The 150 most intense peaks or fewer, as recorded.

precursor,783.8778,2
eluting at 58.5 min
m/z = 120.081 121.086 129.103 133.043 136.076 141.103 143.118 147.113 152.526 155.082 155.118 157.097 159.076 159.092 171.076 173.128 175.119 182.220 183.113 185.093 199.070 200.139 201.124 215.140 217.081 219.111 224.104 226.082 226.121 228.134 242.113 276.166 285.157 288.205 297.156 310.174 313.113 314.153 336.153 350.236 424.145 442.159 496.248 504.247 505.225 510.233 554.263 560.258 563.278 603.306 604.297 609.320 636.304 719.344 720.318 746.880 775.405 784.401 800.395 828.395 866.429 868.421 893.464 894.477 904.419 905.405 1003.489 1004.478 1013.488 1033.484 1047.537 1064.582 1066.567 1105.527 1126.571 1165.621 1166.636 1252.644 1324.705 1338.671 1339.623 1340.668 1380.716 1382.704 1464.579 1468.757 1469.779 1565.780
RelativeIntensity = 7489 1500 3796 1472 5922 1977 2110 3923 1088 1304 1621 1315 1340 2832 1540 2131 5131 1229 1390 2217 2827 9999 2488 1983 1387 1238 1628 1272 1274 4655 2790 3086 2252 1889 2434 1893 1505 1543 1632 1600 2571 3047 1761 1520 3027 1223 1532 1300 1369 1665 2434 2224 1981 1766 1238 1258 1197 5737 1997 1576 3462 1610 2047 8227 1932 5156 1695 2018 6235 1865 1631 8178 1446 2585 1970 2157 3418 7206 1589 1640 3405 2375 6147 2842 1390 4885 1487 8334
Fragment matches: 147.113 [y1], 505.225 [y5], 604.297 [y6], 905.405 [y8], 1004.478 [y9], 1105.527 [y10], 1339.623 [y12], 228.134 [b2], 563.278 [b5], 129.103 [y1-H2O], 297.156 [b3-H2O], 200.139 [a2], 120.081 [immonium F], 159.092 [immonium W], 121.086 [immonium F 13C]
Match: NISFTVWDVGGQ(deam)DK (0.90)
Modified residues: deamidation on Q12; Calculated mass: 1565.7362 Da; Precursor error: +3.1 ppm; Share of listed intensity explained: 24%; Cleavages seen: 7 of 13; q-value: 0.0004; Measured neutral mass: 1565.741 Da

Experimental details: Derived from Homo sapiens. Experimental condition: material: laser-microdissected glomeruli (FFPE kidney biopsy). Protein cleavage by trypsin.